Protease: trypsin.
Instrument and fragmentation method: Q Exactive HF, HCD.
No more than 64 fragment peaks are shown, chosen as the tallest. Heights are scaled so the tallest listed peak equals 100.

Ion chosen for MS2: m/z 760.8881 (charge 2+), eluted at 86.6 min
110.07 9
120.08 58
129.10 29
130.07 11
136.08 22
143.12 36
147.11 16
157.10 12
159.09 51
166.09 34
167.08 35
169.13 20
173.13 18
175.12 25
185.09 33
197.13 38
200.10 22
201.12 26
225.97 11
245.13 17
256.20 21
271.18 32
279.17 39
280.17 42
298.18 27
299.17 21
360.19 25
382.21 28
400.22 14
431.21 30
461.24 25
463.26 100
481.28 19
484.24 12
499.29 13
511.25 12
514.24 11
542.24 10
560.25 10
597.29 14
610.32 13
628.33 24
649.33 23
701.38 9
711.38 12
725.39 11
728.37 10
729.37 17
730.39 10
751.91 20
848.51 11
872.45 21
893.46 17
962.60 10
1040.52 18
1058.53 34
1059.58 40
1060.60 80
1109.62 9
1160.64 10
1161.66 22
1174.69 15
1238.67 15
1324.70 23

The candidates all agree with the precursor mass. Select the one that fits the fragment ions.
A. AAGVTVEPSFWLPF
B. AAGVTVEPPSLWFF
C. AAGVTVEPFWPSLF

Select C (AAGVTVEPFWPSLF). Compare the matched b and y ions: 8 for A, 8 for B and 13 for C.

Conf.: fairly high
Interpreted peaks: immonium F (120.08) | immonium W (159.09) | y1 (166.09) | b3 (200.10) | a4 (271.18) | y2 (279.17) | int PSL-H2O (280.17) | int PSL (298.18) | b4 (299.17) | b5-H2O (382.21) | b5 (400.22) | int PFW (431.21) | y4 (463.26) | b6-H2O (481.28) | b6 (499.29) | b7-H2O (610.32) | b7 (628.33) | y5 (649.33) | b8 (725.39) | int PFWPSL (728.37) | b9 (872.45) | y7 (893.46) | b10-H2O (1040.52) | b10 (1058.53)